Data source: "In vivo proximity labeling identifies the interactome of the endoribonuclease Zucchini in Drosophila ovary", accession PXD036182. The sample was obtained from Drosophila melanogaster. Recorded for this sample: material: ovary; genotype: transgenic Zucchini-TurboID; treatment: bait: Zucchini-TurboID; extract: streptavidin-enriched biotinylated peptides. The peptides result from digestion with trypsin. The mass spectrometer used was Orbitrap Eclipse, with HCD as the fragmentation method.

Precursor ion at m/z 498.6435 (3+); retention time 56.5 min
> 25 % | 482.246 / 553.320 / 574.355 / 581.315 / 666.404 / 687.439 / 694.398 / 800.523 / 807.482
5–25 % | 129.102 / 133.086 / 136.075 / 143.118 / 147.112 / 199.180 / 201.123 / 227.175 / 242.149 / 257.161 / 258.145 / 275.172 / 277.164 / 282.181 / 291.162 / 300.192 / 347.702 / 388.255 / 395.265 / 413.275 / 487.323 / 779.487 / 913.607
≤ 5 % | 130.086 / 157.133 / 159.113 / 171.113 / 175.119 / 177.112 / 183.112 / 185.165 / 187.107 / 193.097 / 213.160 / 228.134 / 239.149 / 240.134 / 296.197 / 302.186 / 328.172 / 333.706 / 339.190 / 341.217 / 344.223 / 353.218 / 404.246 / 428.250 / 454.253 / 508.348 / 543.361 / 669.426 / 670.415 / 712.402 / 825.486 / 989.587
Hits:
  RNGPGVLLLSVLQK (99%)
PTMs: none
Theoretical neutral mass: 1492.9089 Da
Mass error: -0.2 ppm
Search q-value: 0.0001
Observed mass: 1492.909 Da
Fragment assignments: 147.112 y1; 275.172 y2; 388.255 y3; 487.323 y4; 574.355 y5; 687.439 y6; 344.223 y6 2+; 800.523 y7; 913.607 y8; 328.172 b3; 482.246 b5; 581.315 b6; 291.162 b6 2+; 694.398 b7; 347.702 b7 2+; 807.482 b8; 404.246 b8 2+; 129.102 y1-H2O; 130.086 y1-NH3; 257.161 y2-H2O; 258.145 y2-NH3; 669.426 y6-H2O; 670.415 y6-NH3; 339.190 b7-NH3 2+; 989.587 b10-H2O; 454.253 a5; 553.320 a6; 666.404 a7; 779.487 a8; 159.113 internal-SV-CO; 183.112 internal-LS-H2O; 185.165 internal-VL-CO; 187.107 internal-SV; 199.180 internal-LL-CO; 201.123 internal-LS; 213.160 internal-VL; 227.175 internal-LL; 242.149 internal-LQ; 282.181 internal-LSV-H2O; 300.192 internal-LSV; 341.217 internal-VLQ; 413.275 internal-LLSV; 428.250 internal-SVLQ